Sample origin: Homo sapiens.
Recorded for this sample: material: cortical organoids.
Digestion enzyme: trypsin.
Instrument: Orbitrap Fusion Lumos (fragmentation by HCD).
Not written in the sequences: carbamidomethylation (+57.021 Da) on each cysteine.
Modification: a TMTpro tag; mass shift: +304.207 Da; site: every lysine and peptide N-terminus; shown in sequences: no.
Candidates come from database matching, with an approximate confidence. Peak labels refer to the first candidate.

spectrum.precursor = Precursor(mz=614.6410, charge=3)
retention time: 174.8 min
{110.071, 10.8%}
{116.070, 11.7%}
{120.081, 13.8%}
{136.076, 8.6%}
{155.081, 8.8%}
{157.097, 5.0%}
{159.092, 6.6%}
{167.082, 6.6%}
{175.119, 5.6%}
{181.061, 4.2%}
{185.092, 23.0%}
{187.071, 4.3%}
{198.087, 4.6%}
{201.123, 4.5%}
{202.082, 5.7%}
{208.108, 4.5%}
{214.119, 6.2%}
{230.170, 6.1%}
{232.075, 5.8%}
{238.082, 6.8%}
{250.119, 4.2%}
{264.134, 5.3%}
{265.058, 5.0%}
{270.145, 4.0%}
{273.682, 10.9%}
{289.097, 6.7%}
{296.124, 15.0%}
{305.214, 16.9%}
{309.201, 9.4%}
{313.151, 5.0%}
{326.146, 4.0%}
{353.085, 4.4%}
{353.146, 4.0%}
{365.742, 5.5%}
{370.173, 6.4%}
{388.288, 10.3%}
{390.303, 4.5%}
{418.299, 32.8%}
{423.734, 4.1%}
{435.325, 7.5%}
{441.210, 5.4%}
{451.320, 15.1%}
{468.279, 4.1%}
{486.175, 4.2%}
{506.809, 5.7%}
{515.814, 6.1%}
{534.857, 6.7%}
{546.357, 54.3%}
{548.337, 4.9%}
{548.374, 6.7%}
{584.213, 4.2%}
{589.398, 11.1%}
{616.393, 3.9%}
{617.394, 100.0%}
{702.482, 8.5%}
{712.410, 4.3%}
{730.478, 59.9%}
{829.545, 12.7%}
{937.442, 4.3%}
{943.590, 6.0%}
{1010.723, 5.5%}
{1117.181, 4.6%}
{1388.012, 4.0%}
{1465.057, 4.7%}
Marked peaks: y1 +P 116.070, b1 +L 418.299, b2 +Q 546.357, b3 +A 617.394, b4 +L 730.478, b5 +V 829.545, b6 +N 943.590, y2-H3PO4 185.092, y2-H2O 265.058, y3-H3PO4 313.151, y4-H3PO4 370.173, y5-H3PO4 441.210, a1 390.303, a3 589.398, a4 702.482, SL internal 201.123, NS internal 202.082, VN internal 214.119, CA internal 232.075, CAG internal 289.097, GQS(+79.97) internal 353.085, whole tag 305.214
Putative peptide: LQALVNSLCAGQS(+79.97)P
Reliability: fairly high
Alternatives: none
PTMs: phosphorylation on S13; Calculated mass: 1840.9079 Da; Matched intensity: 60%; Cleavages seen: 7 of 13; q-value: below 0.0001; From protein: Nicotinate phosphoribosyltransferase (NAPRT, Q6XQN6); Position in protein: 525-538; Order not fixed by the main ion series: S7-S13